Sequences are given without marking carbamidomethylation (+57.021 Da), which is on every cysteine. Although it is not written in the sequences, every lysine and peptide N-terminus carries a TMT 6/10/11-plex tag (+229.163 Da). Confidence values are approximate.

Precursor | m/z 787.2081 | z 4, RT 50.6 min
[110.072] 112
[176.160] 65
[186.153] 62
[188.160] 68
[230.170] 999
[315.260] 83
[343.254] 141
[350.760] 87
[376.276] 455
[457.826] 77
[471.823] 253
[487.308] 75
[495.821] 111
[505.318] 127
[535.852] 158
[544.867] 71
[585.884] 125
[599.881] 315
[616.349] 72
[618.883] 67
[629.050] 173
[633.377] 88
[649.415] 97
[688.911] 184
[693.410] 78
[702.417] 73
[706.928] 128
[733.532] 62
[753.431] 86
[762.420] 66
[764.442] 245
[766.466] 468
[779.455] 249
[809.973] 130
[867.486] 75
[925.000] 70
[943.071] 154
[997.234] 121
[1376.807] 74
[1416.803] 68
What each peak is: 376.276 -> y(1), 733.532 -> y(2), 495.821 -> y(4)++, 1376.807 -> y(8), 688.911 -> y(8)++, 753.431 -> y(9)++, 809.973 -> y(10)++, 867.486 -> y(11)++, 925.000 -> y(12)++, 343.254 -> b(1), 350.760 -> b(2)++, 471.823 -> b(4)++, 535.852 -> b(5)++, 599.881 -> b(6)++, 649.415 -> b(7)++, 706.928 -> b(8)++, 764.442 -> b(9)++, 487.308 -> y(4)-NH3++, 315.260 -> a(1), 230.170 -> intact tag
Assignment: IKLEQQVDDLEGSLEQEKK (almost certain)
Mods: only the fixed ones; Share of listed intensity explained: 62%; Bonds covered: 13 of 18; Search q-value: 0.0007; Residues the ladder does not order: L3-E4, G12-E15, Q16-E17

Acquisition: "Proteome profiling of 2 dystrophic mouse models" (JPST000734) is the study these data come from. Species sampled: Mus musculus. Sample details: strain: C57BL/6 background; material: tibialis anterior muscle; health: mixed: healthy and Duchenne muscular dystrophy models; multiplexed genotypes: wild type, mdx, mdx52 (3 mice each); fraction: IEF fraction 50. Protein digestion was performed with trypsin. The spectra come from Q Exactive, and fragmentation was by HCD.